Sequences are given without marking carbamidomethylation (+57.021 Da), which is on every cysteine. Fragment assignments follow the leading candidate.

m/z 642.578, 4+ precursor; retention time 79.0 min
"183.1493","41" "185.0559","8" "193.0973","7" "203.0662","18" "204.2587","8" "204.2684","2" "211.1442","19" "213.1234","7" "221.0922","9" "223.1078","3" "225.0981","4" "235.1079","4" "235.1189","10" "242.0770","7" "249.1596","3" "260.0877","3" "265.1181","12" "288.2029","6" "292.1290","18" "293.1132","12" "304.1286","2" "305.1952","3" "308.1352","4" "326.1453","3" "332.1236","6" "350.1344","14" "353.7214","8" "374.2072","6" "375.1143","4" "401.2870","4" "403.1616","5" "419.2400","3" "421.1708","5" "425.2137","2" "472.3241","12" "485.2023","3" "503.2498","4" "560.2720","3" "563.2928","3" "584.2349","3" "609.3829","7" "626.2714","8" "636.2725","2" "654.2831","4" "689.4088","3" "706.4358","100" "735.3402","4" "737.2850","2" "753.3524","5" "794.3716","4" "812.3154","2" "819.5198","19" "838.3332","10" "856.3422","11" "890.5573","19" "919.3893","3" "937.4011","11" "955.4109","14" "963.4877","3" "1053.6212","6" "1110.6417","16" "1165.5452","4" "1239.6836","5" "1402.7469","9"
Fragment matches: 183.1493 is int. PI-CO | 185.0559 is b2-H2O | 193.0973 is int. GY-CO | 203.0662 is b2 | 211.1442 is int. PI | 221.0922 is int. GY | 225.0981 is int. SH | 235.1079 is int. YA | 235.1189 is int. PH | 242.0770 is b3-H2O | 260.0877 is b3 | 265.1181 is int. YE-CO | 288.2029 is y2 | 292.1290 is int. GYA | 293.1132 is int. YE | 305.1952 is y5 2+ | 308.1352 is int. SHT-H2O | 326.1453 is int. SHT | 332.1236 is int. YEG-H2O | 350.1344 is int. YEG | 353.7214 is y6 2+ | 374.2072 is int. PIY | 375.1143 is b4 | 401.2870 is y3 | 419.2400 is int. ALPH | 421.1708 is int. EGYA | 425.2137 is int. VSHT | 472.3241 is y4 | 503.2498 is int. PIYE | 560.2720 is int. PIYEG | 609.3829 is y5 | 689.4088 is y6-NH3 | 706.4358 is y6 | 737.2850 is b8-H2O | 819.5198 is y7 | 838.3332 is b9-H2O | 856.3422 is b9 | 890.5573 is y8 | 937.4011 is b10-H2O | 955.4109 is b10 | 1053.6212 is y9 | 1110.6417 is y10 | 1165.5452 is b12 | 1239.6836 is y11 | 1402.7469 is y12
Match: DSGDGVSHTVPIYEGYALPHAILR
Conf.: about even
Alternative assignments: DSGDGVSHTVPIYEGYALPHAIIR - about even
Mass alone cannot separate the I and L versions.

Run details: The protease here was trypsin. MS instrument: Q Exactive.